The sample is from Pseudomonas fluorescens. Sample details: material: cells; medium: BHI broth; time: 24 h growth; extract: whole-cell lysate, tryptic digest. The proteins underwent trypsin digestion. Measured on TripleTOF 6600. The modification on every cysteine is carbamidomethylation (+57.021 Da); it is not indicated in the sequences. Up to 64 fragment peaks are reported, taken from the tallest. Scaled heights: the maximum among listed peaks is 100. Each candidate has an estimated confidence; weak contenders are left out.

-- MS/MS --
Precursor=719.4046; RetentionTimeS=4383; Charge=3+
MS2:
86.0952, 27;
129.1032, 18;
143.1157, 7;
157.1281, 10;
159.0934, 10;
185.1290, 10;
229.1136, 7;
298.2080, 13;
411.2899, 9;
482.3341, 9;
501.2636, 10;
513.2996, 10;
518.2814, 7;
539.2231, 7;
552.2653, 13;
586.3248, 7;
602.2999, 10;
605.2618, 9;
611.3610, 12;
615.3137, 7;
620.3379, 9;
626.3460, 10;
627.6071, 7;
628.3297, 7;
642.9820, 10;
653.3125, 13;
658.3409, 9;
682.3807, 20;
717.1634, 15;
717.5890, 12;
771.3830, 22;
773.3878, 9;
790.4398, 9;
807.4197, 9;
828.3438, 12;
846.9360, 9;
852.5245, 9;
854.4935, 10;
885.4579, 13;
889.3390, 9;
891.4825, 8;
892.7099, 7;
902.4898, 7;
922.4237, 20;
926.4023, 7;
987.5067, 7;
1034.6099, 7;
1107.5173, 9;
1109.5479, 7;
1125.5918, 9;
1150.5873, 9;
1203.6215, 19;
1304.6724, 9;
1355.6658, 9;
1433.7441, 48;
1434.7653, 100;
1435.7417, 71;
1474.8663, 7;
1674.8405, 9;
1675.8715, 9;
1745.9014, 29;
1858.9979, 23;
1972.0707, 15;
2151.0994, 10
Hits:
1. AILIAEQLTPSQTASLDTRK [0.90]
Modified residues: none; Formula: C93H162N26O32; Calculated monoisotopic mass: 2155.1848 Da; Intensity explained: 25%; Neutral mass: 2155.192 Da; Stretches of unproven order: A1-I2, E6-L8, P10-Q12, A14-K20
Explained peaks: 790.4398 -> y7 | 891.4825 -> y8 | 1203.6215 -> y11 | 1304.6724 -> y12 | 1674.8405 -> y15 | 1745.9014 -> y16 | 1858.9979 -> y17 | 1972.0707 -> y18 | 185.1290 -> b2 | 298.2080 -> b3 | 411.2899 -> b4 | 482.3341 -> b5 | 852.5245 -> b8 | 129.1032 -> y1-H2O | 501.2636 -> y9-H2O 2+ | 86.0952 -> immonium L/I